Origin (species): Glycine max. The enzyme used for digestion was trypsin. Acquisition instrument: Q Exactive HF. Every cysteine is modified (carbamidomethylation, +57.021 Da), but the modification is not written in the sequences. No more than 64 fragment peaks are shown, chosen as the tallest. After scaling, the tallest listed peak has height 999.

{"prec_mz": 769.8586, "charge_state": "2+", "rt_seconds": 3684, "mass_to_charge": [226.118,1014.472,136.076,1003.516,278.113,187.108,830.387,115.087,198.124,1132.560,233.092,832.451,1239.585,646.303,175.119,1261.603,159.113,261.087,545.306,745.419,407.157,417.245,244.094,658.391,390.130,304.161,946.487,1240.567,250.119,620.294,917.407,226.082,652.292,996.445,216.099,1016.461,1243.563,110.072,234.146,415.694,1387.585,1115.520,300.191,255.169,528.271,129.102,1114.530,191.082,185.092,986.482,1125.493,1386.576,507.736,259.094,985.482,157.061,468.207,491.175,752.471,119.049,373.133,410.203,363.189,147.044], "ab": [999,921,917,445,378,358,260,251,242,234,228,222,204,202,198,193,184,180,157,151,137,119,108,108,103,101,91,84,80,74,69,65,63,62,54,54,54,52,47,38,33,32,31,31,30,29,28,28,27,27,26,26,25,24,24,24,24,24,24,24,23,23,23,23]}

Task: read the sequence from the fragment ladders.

Precursor record: m/z 769.8586 | charge 2+ | neutral mass 1537.703 Da.

Reading the y ions from the C-terminus, with water plus a proton (19.018) as the start:
y1 175.119: +156.101 = R
y2 304.161: +129.042 = E
y3 417.245: +113.084 = L/I
y4 545.306: +128.061 = Q
y5 658.391: +113.085 = L/I
y6 745.419: +87.028 = S
y7 832.451: +87.032 = S
y8 946.487: +114.036 = N
y9 1003.516: +57.029 = G
y10 1132.560: +129.044 = E
y11 1261.603: +129.043 = E
Delta mass, final y ion to intact peptide (MH+): 277.11 = possibly N + Y

Reading the b ions from the N-terminus, with a proton (1.007) as the start:
b2 278.113: +277.106 = possibly N + Y
b3 407.157: +129.044 = E

What the steps support is [277.106 Da]EEGNSSLQLER; they leave the rest open. Mass does not tell L from I, so L stands for either.

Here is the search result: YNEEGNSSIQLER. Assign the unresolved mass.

Gap 277.106 -> YN (277.106)
Peptide mass: 1537.701 Da (calculated).

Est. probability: 99%
Identified fragments:
mz,ion
175.119,y1+ +R
304.161,y2+ +E
417.245,y3+ +L
545.306,y4+ +Q
658.391,y5+ +I
745.419,y6+ +S
832.451,y7+ +S
946.487,y8+ +N
1003.516,y9+ +G
1132.560,y10+ +E
1261.603,y11+ +E
278.113,b2+ +YN
407.157,b3+ +E
986.482,y9-NH3+
261.087,b2-NH3+
390.130,b3-NH3+
250.119,a2+
216.099,int NE-CO
226.082,int NE-H2O
244.094,int NE
259.094,int EE
373.133,int NEE
136.076,imm Y
Likely also present: SVIPQPSPSPADESK/2 at m/z 769.89, with b2+ 187.108, y2+ 234.146, b3+ 300.191, y3+ 363.189, y6+ 646.303, y8+ 830.387, y10+ 1014.472, y12+ 1239.585